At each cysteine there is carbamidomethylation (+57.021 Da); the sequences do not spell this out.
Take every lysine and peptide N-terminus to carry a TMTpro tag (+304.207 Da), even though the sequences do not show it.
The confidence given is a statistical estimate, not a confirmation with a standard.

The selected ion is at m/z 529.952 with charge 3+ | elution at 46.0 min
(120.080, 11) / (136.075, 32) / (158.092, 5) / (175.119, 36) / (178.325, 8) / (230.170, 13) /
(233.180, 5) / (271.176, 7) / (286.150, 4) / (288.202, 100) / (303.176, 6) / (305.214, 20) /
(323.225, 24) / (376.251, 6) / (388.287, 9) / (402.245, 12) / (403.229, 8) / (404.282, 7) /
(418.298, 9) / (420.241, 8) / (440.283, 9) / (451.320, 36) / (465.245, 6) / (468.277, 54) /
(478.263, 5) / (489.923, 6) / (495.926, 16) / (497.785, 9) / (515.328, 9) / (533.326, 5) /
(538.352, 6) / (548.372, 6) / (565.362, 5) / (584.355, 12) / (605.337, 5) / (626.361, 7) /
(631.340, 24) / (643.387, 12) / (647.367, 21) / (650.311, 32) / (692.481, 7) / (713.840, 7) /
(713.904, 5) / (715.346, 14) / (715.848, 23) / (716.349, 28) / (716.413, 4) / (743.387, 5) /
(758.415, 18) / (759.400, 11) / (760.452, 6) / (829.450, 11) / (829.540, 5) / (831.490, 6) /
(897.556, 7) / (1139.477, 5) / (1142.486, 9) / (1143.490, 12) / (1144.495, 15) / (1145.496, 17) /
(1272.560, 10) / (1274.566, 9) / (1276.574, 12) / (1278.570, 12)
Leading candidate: YYQADQLVQR (confidence 0.99)
Chemical formula: C65[13C]7H111N17[15N]2O21; Share of listed intensity explained: 31%; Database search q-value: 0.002; From protein: Dystonin (DST, Q03001); Residues: 456-465
Annotated peaks: 468.28 [b1], 175.12 [y1], 136.08 [immonium Y], 631.34 [b2], 305.21 [whole tag], 758.42 [y6], 643.39 [y5], 402.25 [y3], 829.45 [y7], 759.40 [b3], 440.28 [a1], 515.33 [y4], 626.36 [y5-17], 303.18 [y2], 158.09 [y1-17], 286.15 [y2-17]

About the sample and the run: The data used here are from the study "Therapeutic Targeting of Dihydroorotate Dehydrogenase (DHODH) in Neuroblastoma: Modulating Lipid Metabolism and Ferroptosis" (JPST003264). Sample origin: Homo sapiens. The sample: strain: SK-N-BE(2)C; material: cells; medium: DMEM with 10% fetal bovine serum; mixed conditions: Regorafenib vs DMSO vehicle, DHODH shRNA knockdown vs LacZ control; fraction: fraction 7. Proteins were digested with trypsin. Instrument: Orbitrap Fusion Lumos (fragmentation by HCD).